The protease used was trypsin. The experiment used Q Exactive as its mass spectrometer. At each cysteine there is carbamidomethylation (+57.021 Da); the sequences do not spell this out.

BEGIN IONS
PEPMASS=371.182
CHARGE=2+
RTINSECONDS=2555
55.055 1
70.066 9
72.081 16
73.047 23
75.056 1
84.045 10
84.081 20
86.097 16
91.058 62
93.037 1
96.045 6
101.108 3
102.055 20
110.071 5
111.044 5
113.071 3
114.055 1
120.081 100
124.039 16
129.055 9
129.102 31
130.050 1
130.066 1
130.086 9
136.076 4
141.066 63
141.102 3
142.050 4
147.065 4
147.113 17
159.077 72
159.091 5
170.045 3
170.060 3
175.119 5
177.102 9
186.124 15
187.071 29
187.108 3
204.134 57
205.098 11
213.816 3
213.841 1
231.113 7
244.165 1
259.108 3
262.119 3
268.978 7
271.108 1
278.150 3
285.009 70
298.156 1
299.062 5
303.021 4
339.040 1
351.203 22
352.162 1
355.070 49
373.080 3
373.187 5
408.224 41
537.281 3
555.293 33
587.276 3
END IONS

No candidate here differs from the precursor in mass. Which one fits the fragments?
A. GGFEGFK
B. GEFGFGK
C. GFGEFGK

Answer: B

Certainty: very strong
Peak labels:
- 147.113: y1+
- 204.134: y2+
- 351.203: y3+
- 408.224: y4+
- 555.293: y5+
- 278.150: y5++
- 187.071: b2+
- 129.102: y1-H2O+
- 130.086: y1-NH3+
- 186.124: y2-H2O+
- 187.108: y2-NH3+
- 159.077: a2+
- 177.102: int FG-CO
- 205.098: int FG
- 262.119: int GFG
- 84.045: Imm-E-H2O
- 84.081: Imm-K-NH3
- 101.108: Imm-K
- 102.055: Imm-E
- 120.081: Imm-F